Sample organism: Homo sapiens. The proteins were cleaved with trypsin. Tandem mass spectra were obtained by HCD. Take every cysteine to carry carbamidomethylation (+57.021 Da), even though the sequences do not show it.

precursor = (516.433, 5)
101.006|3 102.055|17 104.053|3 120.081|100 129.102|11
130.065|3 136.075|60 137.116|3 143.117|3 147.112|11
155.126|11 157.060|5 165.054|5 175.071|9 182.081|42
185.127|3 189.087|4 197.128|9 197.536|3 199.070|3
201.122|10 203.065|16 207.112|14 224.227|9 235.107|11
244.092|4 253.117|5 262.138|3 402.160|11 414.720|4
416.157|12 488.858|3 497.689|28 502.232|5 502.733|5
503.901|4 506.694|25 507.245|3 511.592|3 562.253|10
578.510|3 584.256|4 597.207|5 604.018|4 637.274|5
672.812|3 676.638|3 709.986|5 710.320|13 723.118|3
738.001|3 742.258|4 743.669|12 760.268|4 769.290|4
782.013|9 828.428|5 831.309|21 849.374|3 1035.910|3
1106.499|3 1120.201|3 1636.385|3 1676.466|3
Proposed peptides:
1) FSDTTQDREIFDHHTEEDIDK, probability 90%
Chemical formula: C109H160N30O43 | Theoretical neutral mass: 2577.1256 Da | Share of listed intensity explained: 33% | Backbone bonds with an ion: 7 of 20 | From protein: Outer kinetochore KNL1 complex subunit KNL1 (KNL1, Q8NG31) | Residues: 1810-1830 | Species: Homo sapiens | Observed mass: 2577.129 Da
Fragment matches: 102.055 Imm-E; 120.081 Imm-F; 129.102 y1-H2O; 147.112 y1; 207.112 a2; 235.107 b2; 262.138 y2; 562.253 y9++; 709.986 y17+++; 743.669 y18+++; 782.013 y19+++; 849.374 y7